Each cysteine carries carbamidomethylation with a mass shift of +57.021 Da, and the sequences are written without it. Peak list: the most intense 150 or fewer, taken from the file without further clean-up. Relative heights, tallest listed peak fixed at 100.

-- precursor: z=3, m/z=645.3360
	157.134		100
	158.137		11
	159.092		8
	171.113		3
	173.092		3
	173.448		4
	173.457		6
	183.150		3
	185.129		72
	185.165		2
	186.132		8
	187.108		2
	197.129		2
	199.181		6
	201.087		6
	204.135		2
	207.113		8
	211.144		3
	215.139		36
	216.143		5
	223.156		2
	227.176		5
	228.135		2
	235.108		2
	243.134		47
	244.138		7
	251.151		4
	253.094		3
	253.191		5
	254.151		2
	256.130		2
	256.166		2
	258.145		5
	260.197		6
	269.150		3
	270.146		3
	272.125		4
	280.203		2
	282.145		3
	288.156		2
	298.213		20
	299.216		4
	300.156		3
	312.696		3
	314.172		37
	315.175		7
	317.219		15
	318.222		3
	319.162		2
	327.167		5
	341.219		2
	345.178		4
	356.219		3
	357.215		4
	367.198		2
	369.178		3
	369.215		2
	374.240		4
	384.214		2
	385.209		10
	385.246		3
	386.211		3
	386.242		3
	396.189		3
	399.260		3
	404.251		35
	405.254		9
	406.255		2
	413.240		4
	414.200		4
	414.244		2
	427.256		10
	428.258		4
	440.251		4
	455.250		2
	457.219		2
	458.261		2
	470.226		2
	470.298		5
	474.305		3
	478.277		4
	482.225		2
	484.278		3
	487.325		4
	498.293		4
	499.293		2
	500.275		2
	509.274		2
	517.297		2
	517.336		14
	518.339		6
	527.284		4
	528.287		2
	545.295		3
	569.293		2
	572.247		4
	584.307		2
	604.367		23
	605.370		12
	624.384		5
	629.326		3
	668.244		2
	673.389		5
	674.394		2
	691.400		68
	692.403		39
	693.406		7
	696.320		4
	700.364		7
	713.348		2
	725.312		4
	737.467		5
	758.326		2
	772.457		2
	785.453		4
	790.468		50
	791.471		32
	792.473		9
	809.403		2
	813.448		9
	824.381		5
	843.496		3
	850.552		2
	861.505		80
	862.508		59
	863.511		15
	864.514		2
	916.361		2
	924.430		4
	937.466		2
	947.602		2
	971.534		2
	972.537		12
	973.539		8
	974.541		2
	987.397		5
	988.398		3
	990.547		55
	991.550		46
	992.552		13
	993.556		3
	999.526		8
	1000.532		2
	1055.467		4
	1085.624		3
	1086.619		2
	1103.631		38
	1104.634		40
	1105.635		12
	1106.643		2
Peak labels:
| m/z | ion |
|---|---|
| 260.197 | y2 +LK |
| 374.240 | y3 +N |
| 487.325 | y4 +I |
| 624.384 | y5 +H |
| 312.696 | y5^2 |
| 737.467 | y6 +L |
| 850.552 | y7 +L |
| 947.602 | y8 +P |
| 474.305 | y8^2 |
| 173.092 | b2 +AT |
| 457.219 | b4 +FH |
| 572.247 | b5 +D |
| 758.326 | b6 +W |
| 987.397 | b8 +ND |
| 357.215 | y3-17 |
| 470.298 | y4-17 |
| 159.092 | immonium W |
| 988.398 | b8 isotope |
Top hit: ATFHDWNDPLLHINLK (0.90)
PTMs: none
Chemical formula: C90H132N24O24
From protein: Chaperone protein HtpG (htpG, Q8RGH4)
Protein positions: 239-254
Taxon: Fusobacterium nucleatum
Residues whose order the peaks leave open: A1-T2, F3-H4, N7-D8, L15-K16
Another precursor seems to contribute: AILEAVSSLSGLK [z=2] - b2 185.129, b3 298.213, y3 317.219, y4 404.251, b4 427.256, b5 498.293, y5 517.336, y6 604.367, y7 691.400, y8 790.468, y9 861.505, y10 990.547, y11 1103.631

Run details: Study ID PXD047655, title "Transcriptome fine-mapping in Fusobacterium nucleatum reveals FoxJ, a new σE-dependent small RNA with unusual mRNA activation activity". Taxonomy: Fusobacterium nucleatum subsp. nucleatum ATCC 23726. The sample was digested using trypsin. Spectra were acquired by HCD fragmentation; the instrument was Orbitrap Fusion.